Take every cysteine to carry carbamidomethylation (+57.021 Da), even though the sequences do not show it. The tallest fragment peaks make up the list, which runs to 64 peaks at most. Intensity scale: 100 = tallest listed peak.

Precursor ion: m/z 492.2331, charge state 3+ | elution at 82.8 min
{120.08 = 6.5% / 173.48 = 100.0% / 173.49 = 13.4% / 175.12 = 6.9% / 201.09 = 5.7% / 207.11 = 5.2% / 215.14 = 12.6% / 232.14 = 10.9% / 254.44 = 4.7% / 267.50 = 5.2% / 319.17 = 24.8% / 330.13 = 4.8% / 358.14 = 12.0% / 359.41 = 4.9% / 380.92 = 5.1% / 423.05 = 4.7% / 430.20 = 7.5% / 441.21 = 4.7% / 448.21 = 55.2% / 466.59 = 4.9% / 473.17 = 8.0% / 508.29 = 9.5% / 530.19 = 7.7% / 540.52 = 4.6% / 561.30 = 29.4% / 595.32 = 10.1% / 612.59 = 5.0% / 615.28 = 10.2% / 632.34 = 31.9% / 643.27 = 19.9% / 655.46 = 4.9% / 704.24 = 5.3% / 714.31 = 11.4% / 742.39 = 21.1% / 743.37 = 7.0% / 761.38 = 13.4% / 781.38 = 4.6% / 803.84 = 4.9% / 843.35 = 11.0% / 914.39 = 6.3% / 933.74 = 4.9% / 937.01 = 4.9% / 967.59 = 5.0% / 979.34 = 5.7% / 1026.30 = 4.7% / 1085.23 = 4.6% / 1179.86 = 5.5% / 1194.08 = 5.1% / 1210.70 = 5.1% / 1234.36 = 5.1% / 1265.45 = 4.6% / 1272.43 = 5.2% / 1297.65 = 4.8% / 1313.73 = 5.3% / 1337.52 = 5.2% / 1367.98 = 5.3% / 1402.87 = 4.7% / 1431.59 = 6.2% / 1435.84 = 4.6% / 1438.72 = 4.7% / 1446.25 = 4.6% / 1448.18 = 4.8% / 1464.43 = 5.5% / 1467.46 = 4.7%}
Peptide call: PMEDGLAEAIESGR - very high
Modified residues: none; Molecular formula: C60H99N17O24S; Precursor mass error: +0.3 ppm; Matched intensity: 43%; Cleavages seen: 11 of 13; From protein: Elongation factor Tu, chloroplastic (CHLRE_12g516200v5, A8JHX9); Residues: 595-608; Taxon: Chlamydomonas reinhardtii; Order not fixed by the main ion series: P1-E3
What each peak is: 448.21 -> y4, 632.34 -> y6, 561.30 -> y5, 319.17 -> y3, 643.27 -> b6, 761.38 -> y7, 358.14 -> b3, 714.31 -> b7, 843.35 -> b8, 232.14 -> y2, 615.28 -> y12-NH3^2, 473.17 -> b4, 530.19 -> b5, 430.20 -> y4-H2O, 743.37 -> y7-H2O, 175.12 -> y1, 914.39 -> b9, 201.09 -> internal AE

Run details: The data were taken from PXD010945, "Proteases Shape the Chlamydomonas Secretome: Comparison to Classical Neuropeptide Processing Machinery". Material from Chlamydomonas reinhardtii was analysed. Sample details: material: soluble secretome of mating gametes; extract: SDS-PAGE gel slice, tryptic digest. For digestion, trypsin was used. Acquisition: HCD on Orbitrap Fusion.